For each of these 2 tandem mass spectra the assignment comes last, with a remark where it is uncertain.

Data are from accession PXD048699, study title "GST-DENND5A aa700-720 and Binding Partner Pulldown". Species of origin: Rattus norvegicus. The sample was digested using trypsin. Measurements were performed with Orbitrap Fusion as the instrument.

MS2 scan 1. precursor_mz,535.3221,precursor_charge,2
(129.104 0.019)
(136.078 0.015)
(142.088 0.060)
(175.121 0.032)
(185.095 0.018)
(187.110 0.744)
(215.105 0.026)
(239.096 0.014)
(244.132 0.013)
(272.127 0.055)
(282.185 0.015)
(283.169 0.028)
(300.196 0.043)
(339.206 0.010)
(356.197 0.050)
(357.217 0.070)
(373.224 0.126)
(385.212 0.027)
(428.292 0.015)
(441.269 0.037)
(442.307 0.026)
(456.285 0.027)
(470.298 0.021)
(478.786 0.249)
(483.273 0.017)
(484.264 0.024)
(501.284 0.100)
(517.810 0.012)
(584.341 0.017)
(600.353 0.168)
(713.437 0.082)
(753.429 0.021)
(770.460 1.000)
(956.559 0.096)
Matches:
1. IK(+58.01)GLVQPTR (75%)
Matched peaks: y1 (175.121), K(+58.01)G internal (244.132), b2-H2O (282.185), b2-NH3 (283.169), b2 (300.196), b3-H2O (339.206), y3-NH3 (356.197), b3 (357.217), y3 (373.224), a4 (442.307), K(+58.01)GLV internal (456.285), b4 (470.298), y8 2+ (478.786), y4-H2O (483.273), y4 (501.284), y5 (600.353), y6 (713.437), y7-NH3 (753.429), y7 (770.460), y8 (956.559)

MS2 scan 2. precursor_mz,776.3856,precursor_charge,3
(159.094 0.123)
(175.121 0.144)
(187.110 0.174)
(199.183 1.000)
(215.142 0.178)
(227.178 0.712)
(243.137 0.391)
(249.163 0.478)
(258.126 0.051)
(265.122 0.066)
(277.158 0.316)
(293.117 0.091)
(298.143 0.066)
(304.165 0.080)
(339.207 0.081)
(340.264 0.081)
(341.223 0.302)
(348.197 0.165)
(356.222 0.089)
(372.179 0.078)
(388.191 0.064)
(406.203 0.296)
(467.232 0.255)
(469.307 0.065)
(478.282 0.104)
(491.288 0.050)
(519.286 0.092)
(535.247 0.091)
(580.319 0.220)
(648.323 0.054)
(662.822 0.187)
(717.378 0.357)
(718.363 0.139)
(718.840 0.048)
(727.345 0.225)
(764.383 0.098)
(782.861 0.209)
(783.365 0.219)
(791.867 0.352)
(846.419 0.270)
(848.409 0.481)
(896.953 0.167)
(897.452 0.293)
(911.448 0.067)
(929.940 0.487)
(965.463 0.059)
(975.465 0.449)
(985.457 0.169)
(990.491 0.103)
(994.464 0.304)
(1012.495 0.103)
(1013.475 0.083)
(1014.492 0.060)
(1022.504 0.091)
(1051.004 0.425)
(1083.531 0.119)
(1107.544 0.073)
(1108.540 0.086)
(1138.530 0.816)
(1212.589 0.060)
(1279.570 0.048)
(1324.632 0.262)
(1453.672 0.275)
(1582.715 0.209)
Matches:
1. LLLEYLEEK(+58.01)YEEHLYER (75%)
Matched peaks: y1 (175.121), a2 (199.183), LE-CO internal (215.142), b2 (227.178), LE internal (243.137), YL-CO internal (249.163), EY-CO internal (265.122), YL internal (277.158), EY internal (293.117), y2 (304.165), b3 (340.264), LLE internal (356.222), LEE internal (372.179), LEY-H2O internal (388.191), LEY internal (406.203), y3 (467.232), b4 (469.307), LLEY internal (519.286), EYLE internal (535.247), y4 (580.319), y9 2+ (662.822), y5 (717.378), y10 2+ (727.345), y11-H2O 2+ (782.861), y11-H2O 2+ M+1 (783.365), y11 2+ (791.867), y6 (846.419), y12 2+ (848.409), y13 2+ (929.940), y7 (975.465), y14-H2O 2+ (985.457), y14 2+ (994.464), y15 2+ (1051.004), y16 2+ (1107.544), y8 (1138.530), y9 (1324.632), y10 (1453.672), y11 (1582.715)